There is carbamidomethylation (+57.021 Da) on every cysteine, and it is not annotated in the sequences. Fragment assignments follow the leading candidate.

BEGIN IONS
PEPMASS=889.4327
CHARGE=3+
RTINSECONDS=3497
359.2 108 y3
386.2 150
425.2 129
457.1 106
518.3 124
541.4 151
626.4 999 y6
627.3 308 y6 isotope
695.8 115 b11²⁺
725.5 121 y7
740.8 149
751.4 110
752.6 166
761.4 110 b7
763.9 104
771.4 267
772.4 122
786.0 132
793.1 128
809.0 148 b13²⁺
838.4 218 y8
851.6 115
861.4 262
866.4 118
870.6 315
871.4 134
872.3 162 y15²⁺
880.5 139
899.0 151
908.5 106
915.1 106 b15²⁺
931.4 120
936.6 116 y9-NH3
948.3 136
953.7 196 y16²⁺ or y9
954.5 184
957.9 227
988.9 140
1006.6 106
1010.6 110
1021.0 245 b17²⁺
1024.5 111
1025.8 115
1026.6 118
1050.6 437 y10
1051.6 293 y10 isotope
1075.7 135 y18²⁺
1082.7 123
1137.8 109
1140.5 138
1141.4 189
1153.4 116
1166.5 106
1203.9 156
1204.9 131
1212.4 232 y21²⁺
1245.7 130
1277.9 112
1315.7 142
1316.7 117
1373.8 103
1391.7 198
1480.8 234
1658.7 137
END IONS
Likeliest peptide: DKSDAEDYRYFPEPDLVPVAPSR - confident
PTMs: none; Chemical formula: C119H176N30O40; Theoretical neutral mass: 2665.2660 Da; Explained intensity: 37%; Cleavages seen: 10 of 22; Protein match: Aspartyl/glutamyl-tRNA(Asn/Gln) amidotransferase subunit B (gatB, U1F287); Position in protein: 289-311; Precursor neutral mass: 2665.276 Da; Residues whose order the peaks leave open: D1-K2, S3-A5, E6-D7, R9-F11, P12-E13, P14-D15, P18-A20, P21-R23

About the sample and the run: The analysed material came from Cutibacterium granulosum DSM 20700. Digestion was done with trypsin. For these measurements the instrument was Orbitrap Fusion Lumos and fragmentation was done by CID. Fragment tolerance: 0.5 m/z.